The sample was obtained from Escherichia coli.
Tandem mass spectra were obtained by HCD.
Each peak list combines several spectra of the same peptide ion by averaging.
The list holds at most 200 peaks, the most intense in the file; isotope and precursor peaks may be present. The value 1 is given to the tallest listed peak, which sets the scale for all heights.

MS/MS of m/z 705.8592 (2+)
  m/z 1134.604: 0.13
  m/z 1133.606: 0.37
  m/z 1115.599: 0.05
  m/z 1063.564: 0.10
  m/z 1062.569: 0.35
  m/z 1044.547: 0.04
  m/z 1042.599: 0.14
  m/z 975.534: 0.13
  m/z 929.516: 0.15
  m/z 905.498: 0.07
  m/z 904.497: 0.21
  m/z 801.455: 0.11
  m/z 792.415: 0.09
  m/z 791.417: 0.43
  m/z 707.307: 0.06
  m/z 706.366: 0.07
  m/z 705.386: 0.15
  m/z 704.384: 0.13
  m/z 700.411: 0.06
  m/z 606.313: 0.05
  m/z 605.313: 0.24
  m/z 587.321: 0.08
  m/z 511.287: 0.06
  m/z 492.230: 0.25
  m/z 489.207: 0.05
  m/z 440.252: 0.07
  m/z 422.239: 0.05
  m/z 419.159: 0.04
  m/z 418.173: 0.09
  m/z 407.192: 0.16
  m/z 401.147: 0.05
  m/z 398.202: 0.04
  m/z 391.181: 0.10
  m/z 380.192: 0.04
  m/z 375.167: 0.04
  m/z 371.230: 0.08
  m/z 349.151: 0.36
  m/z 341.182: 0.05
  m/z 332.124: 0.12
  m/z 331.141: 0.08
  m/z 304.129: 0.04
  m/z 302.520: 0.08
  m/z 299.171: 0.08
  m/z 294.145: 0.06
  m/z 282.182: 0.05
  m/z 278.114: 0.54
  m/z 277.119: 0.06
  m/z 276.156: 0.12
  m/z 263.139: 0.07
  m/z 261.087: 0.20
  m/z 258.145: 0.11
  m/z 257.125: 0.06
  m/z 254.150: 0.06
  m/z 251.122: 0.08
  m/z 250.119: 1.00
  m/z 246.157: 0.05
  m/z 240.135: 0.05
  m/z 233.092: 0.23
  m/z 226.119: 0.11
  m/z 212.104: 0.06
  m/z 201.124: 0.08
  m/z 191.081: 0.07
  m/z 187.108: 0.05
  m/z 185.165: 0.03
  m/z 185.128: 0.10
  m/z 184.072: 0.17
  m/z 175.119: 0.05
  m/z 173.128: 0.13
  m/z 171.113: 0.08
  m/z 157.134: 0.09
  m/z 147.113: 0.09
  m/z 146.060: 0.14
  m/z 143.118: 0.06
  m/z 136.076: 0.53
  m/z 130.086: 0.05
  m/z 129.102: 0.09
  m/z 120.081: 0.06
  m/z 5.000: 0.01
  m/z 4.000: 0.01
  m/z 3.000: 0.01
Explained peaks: y1 +K = 147.113; y2 +E = 276.156; y3 +D = 391.181; y4 +T = 492.230; y5 +L = 605.313; y7 +SV = 791.417; y8 +I = 904.497; y9 +A = 975.534; y10 +S = 1062.569; y11 +A = 1133.606; b2 +NY = 278.114; b3 +A = 349.151; y1-H2O = 129.102; y1-NH3 = 130.086; y2-H2O = 258.145; y10-H2O = 1044.547; y11-H2O = 1115.599; b2-NH3 = 261.087; b3-H2O = 331.141; b3-NH3 = 332.124; b4-H2O = 418.173; b4-NH3 = 419.159; b5-H2O = 489.207; a2 = 250.119; internal-AI-CO = 157.134; internal-IS-CO = 173.128; internal-AI = 185.128; internal-SV = 187.108; internal-IS = 201.124; internal-AISV = 371.230; immonium Y = 136.076; a2 M+1 = 251.122; y5 M+1 = 606.313; y7 M+1 = 792.415; y8 M+1 = 905.498; y10 M+1 = 1063.564; y11 M+1 = 1134.604
Candidate: NYASAISVLTDEK
P(correct): 0.99
Not ruled out: n/a
Calculated mass: 1409.7038 Da | Residues whose order the peaks leave open: N1-Y2, S7-V8